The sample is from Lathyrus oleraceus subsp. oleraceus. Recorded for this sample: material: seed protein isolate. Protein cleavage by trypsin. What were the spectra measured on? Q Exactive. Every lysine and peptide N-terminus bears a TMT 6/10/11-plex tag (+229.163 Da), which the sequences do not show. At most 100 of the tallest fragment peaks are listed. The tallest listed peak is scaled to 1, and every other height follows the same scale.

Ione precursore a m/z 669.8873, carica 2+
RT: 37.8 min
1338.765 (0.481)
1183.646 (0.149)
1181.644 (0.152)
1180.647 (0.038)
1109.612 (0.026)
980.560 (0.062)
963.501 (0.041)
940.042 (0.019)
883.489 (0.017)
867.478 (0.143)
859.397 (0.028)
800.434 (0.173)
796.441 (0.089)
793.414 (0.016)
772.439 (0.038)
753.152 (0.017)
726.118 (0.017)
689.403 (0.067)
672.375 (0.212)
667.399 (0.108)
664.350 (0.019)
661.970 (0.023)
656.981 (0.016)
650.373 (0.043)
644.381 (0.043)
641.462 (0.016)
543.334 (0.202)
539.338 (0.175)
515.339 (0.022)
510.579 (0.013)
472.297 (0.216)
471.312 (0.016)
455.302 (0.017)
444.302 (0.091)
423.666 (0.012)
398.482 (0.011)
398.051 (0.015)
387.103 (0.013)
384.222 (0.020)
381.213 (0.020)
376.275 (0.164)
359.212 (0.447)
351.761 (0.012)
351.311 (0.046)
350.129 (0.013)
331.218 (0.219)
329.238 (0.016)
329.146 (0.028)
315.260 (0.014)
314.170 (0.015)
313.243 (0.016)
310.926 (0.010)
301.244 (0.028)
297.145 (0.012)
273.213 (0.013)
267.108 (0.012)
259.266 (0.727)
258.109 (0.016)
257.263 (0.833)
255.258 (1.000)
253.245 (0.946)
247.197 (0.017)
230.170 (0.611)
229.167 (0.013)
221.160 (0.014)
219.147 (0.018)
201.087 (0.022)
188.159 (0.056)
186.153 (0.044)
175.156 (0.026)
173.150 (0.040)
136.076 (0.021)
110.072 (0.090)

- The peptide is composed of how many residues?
  Residues: 7.

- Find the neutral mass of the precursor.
  Computed: 1337.760 Da. Method: (m/z − 1.00728) × 2.

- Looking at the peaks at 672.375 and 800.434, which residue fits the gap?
  Taking the difference yields 128.059, in agreement with glutamine (Q), residue mass 128.059.

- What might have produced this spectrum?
  EIAEQYK - very strong, 99%

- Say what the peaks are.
  376.275 is y1, 539.338 is y2, 667.399 is y3, 796.441 is y4, 867.478 is y5, 980.560 is y6, 359.212 is b1, 472.297 is b2, 543.334 is b3, 672.375 is b4, 800.434 is b5, 963.501 is b6, 650.373 is y3-NH3, 331.218 is a1, 444.302 is a2, 515.339 is a3, 644.381 is a4, 772.439 is a5, 1338.765 is precursor, 314.170 is IAE internal, 329.146 is AEQ internal, 136.076 is immonium Y, 230.170 is whole tag

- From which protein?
  Protein disulfide-isomerase (KIW84_052612, A0A9D4WP68, Pisum sativum), residues 291 to 297 (not unique: other genes encoding it, 2).

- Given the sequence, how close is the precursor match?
  Compared with the calculated m/z (669.8871), the error amounts to +0.3 ppm.